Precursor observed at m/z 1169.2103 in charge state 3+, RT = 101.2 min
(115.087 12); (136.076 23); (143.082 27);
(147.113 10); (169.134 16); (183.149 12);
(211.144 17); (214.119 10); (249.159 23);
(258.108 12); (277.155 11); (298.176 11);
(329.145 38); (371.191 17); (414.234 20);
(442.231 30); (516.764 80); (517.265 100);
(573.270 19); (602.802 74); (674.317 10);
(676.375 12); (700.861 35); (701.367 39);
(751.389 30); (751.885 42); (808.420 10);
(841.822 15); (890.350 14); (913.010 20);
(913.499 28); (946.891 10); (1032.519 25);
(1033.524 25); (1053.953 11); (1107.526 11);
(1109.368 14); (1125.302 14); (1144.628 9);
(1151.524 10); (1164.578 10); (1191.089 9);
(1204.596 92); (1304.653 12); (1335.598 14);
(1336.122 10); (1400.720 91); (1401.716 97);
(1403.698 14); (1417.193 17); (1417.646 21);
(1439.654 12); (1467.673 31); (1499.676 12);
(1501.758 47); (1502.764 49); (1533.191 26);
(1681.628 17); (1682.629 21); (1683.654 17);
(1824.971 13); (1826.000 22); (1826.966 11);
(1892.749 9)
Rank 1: AAADLMTYCDAHACEDPLITPVPTSENPFREK (90%)
PTMs: none | Calculated mass: 3504.6000 Da | Explained intensity: 56% | Cleavages seen: 12 of 31 | Species: Mus musculus
Explained peaks: y12 isotope (1401.716) | y10 (1204.596) | y12 (1400.720) | y10++ (602.802) | y13 isotope (1502.764) | y13 (1501.758) | y13++ isotope (751.885) | y12++ isotope (701.367) | b4 (329.145) | y12++ (700.861) | y13++ (751.389) | b5 (442.231) | b2 (143.082) | imm. Y (136.076) | b16 isotope (1682.629) | a5 (414.234) | b6 (573.270) | b16 (1681.628) | int. AADL (371.191) | y16 (1824.971) | y5 (676.375) | int. AAD (258.108) | a2 (115.087) | int. TPV (298.176) | y1 (147.113) | b22++ (1151.524) | b3 (214.119) | b7 (674.317)

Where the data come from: Sample species: Mus musculus. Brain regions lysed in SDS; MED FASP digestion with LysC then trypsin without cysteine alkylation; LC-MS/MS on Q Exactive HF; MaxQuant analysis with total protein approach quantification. The sample: strain: C57BL/10J; extract: SDS lysate, MED FASP LysC and trypsin digest. Protease for the digest: trypsin. Instrument: Q Exactive HF, HCD.